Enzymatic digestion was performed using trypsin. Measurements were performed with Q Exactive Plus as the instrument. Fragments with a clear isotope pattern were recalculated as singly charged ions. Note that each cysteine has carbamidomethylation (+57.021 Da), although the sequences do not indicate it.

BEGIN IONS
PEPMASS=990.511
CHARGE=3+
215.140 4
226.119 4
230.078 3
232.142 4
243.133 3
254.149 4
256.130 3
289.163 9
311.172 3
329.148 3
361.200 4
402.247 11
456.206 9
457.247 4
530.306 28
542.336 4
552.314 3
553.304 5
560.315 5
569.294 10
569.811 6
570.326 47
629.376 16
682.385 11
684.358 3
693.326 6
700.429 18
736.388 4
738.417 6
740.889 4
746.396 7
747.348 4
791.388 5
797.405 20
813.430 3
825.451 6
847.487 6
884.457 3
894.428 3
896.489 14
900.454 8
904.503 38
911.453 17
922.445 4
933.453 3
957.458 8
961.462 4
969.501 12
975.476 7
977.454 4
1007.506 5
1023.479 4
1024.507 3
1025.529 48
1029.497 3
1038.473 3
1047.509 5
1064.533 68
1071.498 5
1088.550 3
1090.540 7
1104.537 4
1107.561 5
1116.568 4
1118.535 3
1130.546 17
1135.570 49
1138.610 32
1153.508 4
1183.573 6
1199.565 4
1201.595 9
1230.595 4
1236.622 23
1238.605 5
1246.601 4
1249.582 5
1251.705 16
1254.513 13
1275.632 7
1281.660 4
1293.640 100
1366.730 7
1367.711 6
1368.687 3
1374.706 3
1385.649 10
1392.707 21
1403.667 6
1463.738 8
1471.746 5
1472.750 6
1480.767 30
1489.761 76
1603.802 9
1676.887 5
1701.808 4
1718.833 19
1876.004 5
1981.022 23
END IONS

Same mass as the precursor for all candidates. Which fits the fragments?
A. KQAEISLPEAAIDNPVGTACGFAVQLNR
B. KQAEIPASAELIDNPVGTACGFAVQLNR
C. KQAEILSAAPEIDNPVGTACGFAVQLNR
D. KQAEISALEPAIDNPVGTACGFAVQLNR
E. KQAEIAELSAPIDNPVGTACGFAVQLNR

B. The b and y ions that match come to 23 for A, 27 for B, 24 for C, 23 for D and 23 for E.

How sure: almost certain
Peak assignments:
215.140 internal EI-CO
230.078 internal DN
243.133 internal EI
254.149 internal PVG
256.130 internal PAS
289.163 y2
311.172 b3-NH3
329.148 internal QAE
361.200 b7-NH3++
402.247 y3
530.306 y4
552.314 b5-H2O
553.304 b5-NH3
569.294 internal PASAEL
569.811 b11++
570.326 b5
629.376 y5
738.417 b7
740.889 b14++
825.451 b8
847.487 y7
896.489 b9
904.503 y8
1024.507 b20-H2O++
1025.529 b10
1047.509 y9-NH3
1064.533 y9
1107.561 y21-H2O++
1116.568 y21++
1118.535 y10-NH3
1135.570 y10
1138.610 b11
1236.622 y11
1251.705 b12
1275.632 y12-H2O
1293.640 y12
1366.730 b13
1374.706 y13-H2O
1392.707 y13
1463.738 b14-NH3
1471.746 y14-H2O
1472.750 y14-H2O isotope
1480.767 b14
1489.761 y14
1603.802 y15
1676.887 b16
1701.808 y16-NH3
1718.833 y16